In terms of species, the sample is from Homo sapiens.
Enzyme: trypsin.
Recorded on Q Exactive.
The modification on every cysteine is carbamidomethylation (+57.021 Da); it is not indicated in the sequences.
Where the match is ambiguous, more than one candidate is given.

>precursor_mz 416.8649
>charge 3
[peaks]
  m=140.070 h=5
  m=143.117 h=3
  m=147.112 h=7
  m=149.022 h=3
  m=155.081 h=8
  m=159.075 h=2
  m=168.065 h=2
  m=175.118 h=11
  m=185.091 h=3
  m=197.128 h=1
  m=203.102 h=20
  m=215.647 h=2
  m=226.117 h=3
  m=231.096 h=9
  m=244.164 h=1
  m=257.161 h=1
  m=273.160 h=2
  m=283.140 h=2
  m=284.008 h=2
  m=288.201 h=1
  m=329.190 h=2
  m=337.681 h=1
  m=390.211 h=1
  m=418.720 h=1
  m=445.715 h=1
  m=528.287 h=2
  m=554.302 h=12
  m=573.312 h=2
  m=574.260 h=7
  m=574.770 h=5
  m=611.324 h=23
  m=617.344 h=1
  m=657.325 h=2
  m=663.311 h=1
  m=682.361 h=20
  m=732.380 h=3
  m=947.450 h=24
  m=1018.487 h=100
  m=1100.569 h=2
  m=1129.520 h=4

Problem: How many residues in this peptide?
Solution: 11 residues.

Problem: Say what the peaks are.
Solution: 175.118 (y1); 203.102 (a2); 215.647 (y3^2+); 231.096 (b2); 257.161 (y2-NH3); 273.160 (y4^2+); 337.681 (y5^2+); 445.715 (y7^2+); 528.287 (y4-NH3); 657.325 (y5-NH3); 947.450 (y8); 1018.487 (y9); 1129.520 (y10-H2O)

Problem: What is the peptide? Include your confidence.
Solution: TEAGSEEDRVR (0.99)

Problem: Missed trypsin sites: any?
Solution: Yes, 1; the enzyme did not cut after R9.

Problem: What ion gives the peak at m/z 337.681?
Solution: m/z: 337.681 | Ion: y5^2+ | Description: the last 5 residues (EDRVR), charge 2+